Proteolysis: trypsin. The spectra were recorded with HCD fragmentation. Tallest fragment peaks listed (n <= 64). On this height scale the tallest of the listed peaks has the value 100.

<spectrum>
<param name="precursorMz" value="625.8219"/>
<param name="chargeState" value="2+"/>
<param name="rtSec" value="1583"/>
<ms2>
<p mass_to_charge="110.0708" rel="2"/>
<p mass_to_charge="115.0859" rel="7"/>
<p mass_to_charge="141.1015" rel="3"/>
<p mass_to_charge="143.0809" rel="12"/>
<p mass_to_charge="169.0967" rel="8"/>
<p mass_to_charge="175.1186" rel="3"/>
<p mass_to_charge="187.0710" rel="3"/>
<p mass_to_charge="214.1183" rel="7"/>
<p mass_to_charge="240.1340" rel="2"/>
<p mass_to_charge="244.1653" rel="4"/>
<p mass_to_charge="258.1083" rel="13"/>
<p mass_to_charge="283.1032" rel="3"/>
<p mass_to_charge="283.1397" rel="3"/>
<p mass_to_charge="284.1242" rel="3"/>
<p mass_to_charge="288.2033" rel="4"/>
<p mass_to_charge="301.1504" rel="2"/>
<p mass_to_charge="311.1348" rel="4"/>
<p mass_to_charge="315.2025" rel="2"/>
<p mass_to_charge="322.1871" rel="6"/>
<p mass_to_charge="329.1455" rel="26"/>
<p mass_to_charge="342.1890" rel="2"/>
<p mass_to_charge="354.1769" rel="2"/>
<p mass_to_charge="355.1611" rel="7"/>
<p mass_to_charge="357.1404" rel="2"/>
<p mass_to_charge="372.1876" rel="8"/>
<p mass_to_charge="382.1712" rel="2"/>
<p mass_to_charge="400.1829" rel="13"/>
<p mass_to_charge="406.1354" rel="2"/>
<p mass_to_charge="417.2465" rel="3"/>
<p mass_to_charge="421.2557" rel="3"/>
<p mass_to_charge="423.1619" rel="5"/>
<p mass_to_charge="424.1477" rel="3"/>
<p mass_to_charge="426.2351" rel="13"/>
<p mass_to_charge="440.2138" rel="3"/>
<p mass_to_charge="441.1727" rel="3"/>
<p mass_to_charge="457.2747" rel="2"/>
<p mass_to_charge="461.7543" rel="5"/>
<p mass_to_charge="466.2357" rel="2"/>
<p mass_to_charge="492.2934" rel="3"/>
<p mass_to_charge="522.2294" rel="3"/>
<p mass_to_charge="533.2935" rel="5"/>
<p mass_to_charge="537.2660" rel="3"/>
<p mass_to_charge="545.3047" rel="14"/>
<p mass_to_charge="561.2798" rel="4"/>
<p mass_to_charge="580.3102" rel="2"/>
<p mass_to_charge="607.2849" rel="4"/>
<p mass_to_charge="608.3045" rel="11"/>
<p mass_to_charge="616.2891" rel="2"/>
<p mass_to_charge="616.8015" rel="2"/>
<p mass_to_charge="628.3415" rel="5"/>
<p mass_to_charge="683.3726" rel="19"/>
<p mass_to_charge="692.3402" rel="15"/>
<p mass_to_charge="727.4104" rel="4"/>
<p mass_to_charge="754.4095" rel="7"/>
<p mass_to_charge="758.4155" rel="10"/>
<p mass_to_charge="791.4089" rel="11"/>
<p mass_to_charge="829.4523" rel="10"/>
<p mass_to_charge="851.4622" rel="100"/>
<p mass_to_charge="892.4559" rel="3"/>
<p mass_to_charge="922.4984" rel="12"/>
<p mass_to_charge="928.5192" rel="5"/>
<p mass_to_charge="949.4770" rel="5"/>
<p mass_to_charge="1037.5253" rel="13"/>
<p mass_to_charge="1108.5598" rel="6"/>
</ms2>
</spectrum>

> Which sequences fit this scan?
{"AAADAPAPEAAAPK": "confident, 99%"}

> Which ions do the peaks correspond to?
{"y2 +PK": 244.1653, "y3 +A": 315.2025, "y5 +AA": 457.2747, "y7 +PE": 683.3726, "y7++": 342.1890, "y8 +A": 754.4095, "y9 +P": 851.4622, "y9++": 426.2351, "y10 +A": 922.4984, "y10++": 461.7543, "y11 +D": 1037.5253, "y12 +A": 1108.5598, "b2 +AA": 143.0809, "b3 +A": 214.1183, "b4 +D": 329.1455, "b5 +A": 400.1829, "b4-H2O": 311.1348, "b5-H2O": 382.1712, "a2": 115.0859, "a4": 301.1504, "a5": 372.1876, "internal-AP-CO": 141.1015, "internal-AP": 169.0967, "internal-AD": 187.0710, "internal-APA": 240.1340, "internal-AAD": 258.1083, "internal-DAP": 284.1242, "internal-ADAP": 355.1611, "internal-PEAAA": 440.2138, "internal-PAPEAA": 537.2660}

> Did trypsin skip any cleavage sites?
No site was missed.